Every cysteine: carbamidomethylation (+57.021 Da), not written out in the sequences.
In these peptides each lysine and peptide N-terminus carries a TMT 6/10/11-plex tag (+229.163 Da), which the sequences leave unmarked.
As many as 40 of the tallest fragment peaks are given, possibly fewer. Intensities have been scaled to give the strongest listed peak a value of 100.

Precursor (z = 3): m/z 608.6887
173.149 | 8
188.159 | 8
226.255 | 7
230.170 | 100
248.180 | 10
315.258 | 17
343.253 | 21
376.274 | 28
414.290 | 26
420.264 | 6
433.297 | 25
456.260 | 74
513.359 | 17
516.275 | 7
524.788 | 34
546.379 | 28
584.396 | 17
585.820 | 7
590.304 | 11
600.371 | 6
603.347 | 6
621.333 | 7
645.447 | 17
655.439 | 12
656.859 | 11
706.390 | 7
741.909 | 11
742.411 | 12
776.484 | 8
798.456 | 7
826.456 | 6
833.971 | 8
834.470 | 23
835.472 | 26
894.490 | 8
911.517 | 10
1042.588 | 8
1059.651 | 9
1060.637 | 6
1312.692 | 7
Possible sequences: {"LRAEPDHMVLGK": "98%"}
PTMs: only the fixed ones
Calculated monoisotopic mass: 1823.0493 Da
Intensity explained: 58%
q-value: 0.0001
Protein match: Isoleucine--tRNA ligase, cytoplasmic (IARS1, P41252)
Species: Homo sapiens
Neutral mass: 1823.044 Da
Annotated peaks: 230.170 intact tag, 456.260 b6^2+, 524.788 b7^2+, 546.379 y3, 376.274 y1, 433.297 y2, 343.253 b1, 645.447 y4, 315.258 a1, 590.304 b8^2+, 911.517 b6, 894.490 b6-NH3, 776.484 y5, 516.275 b7-NH3^2+

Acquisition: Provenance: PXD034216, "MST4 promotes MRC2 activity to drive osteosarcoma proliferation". In terms of species, the sample is from Homo sapiens. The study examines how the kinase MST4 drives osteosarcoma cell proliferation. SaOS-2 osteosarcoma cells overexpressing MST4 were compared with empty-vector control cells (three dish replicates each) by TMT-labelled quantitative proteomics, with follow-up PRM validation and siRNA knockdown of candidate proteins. Sample conditions: strain: SaOS-2; material: osteosarcoma cells; tmt mix: MST4 overexpression and empty vector control, three replicates each. enzyme=trypsin. For these measurements the instrument was Orbitrap Fusion and fragmentation was done by HCD.